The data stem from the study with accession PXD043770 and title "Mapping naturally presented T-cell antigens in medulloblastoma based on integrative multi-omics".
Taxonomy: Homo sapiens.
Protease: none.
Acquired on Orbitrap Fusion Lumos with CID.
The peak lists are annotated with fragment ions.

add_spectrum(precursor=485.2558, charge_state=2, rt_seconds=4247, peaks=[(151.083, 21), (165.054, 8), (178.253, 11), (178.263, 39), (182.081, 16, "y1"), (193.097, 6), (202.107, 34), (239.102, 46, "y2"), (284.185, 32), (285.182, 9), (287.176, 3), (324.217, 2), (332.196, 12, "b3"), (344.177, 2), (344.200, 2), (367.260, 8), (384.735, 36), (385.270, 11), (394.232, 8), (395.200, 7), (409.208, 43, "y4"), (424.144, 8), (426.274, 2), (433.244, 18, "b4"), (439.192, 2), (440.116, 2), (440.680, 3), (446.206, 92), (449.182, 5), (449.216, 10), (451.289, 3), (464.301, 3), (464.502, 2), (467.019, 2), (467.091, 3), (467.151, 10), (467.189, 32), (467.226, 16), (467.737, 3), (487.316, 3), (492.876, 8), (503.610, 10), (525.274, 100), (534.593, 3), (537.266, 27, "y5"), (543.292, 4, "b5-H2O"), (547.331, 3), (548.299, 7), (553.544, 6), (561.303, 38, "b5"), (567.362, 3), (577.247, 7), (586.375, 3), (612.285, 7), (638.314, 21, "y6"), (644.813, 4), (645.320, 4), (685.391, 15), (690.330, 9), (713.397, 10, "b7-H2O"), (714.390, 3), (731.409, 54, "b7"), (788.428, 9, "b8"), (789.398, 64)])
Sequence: ALFTQGLGY, very high
PTMs: none | Molecular formula: C46H68N10O13 | Matched intensity: 30% | Bond coverage: 5 of 8 | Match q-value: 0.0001 | From protein: Fanconi anemia group C protein (FANCC, Q00597) | Taxon: Homo sapiens | Neutral mass: 968.497 Da